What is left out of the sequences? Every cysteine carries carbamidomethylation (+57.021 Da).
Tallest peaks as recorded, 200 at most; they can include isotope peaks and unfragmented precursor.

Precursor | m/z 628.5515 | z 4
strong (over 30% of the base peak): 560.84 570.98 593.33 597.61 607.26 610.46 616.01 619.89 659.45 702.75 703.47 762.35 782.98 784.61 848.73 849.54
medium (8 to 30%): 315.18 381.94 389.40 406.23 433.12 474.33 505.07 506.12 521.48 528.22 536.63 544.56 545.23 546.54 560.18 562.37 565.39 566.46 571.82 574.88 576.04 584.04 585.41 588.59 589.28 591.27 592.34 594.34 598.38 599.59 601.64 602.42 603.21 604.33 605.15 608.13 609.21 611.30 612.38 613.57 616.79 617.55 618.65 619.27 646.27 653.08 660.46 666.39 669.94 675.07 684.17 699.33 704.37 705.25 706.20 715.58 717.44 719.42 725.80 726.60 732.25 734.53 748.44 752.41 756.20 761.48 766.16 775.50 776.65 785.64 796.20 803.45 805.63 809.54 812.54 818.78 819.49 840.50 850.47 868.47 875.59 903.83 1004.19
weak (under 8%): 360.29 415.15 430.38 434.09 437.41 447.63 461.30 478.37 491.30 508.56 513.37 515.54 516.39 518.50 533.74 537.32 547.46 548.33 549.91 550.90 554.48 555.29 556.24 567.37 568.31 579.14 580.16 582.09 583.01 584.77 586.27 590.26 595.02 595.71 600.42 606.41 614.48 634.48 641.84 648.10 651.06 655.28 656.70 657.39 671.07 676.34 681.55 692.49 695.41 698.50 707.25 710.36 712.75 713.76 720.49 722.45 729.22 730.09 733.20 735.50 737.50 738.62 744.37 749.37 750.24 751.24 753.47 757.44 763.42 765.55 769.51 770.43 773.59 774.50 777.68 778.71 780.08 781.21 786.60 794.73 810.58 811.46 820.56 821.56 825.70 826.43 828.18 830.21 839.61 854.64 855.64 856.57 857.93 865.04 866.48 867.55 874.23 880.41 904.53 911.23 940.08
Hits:
* TNHLVTVEGGWPQCGIGAEVCAR [very strong, 99%]
Theoretical neutral mass: 2510.1795 Da
Backbone bonds with an ion: 9 of 22
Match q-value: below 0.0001
Residues whose order the peaks leave open: T1-V5, V7-E8, P12-I16, A18-E19, C21-R23
Fragment ions: y3 406.23, y6 705.25, y7 762.35, y12++ 659.45, y13++ 752.41, y15++ 809.54, b5 565.39, b6 666.39, b11++ 597.61, b19++ 1004.19, y8 or b16++ 875.59, y7 iso1 763.42

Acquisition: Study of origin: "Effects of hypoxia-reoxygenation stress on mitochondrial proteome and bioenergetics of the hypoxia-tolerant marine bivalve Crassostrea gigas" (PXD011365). The sample material stems from Magallana gigas. Experimental condition: material: gill mitochondria; extract: phosphoprotein-enriched mitochondrial proteins. The enzyme used for digestion was trypsin. The fragment scans are low resolution (about ±0.5 m/z).